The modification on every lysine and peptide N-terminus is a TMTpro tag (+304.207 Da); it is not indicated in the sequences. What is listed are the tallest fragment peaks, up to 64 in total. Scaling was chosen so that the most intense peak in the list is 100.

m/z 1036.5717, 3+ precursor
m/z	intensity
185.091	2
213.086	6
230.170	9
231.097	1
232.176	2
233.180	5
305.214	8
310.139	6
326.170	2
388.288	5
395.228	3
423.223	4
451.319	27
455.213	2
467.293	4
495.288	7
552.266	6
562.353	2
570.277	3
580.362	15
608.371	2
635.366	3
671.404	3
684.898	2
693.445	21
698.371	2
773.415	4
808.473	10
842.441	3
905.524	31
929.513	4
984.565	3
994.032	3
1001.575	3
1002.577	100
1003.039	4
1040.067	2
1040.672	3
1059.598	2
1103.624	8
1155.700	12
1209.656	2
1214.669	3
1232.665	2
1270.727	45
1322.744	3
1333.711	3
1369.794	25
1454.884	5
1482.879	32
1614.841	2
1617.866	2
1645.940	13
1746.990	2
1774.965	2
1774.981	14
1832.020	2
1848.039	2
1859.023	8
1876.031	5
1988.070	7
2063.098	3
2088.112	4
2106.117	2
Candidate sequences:
#1 W(+3.99)LKDDVLYETETPPDLEK | very likely
Chemical formula: C123[13C]21H226N24[15N]6O44
Mass error: +1.2 ppm
Bonds covered: 17 of 17
Source protein: Myomesin 2 (Myom2, Q14BI5)
Protein's organism: Mus musculus
Marked peaks:
  451.319 y1
  580.362 y2
  693.445 y3
  808.473 y4
  905.524 y5
  1002.577 y6
  1103.624 y7
  1232.665 y8
  1333.711 y9
  495.288 b1
  608.371 b2
  1040.672 b3
  1155.700 b4
  1270.727 b5
  1369.794 b6
  1482.879 b7
  1645.940 b8
  1774.981 b9
  1876.031 b10
  1003.039 b11^2
  2106.117 b12
  562.353 y2-18
  984.565 y6-18
  929.513 b10-18^2
  994.032 b11-18^2
  2088.112 b12-18
  467.293 a1
  1454.884 a7
  1746.990 a9
  1848.039 a10
  185.091 PD-28 internal
  213.086 PD internal
  231.097 ET internal
  310.139 PPD internal
  326.170 PDL internal
  423.223 PPDL internal
  455.213 PDLE internal
  552.266 PPDLE internal
  305.214 cleaved tag

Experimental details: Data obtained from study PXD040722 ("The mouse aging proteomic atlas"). The sample was taken from Mus musculus. The digestion used trypsin. Instrument used: Orbitrap Fusion Lumos.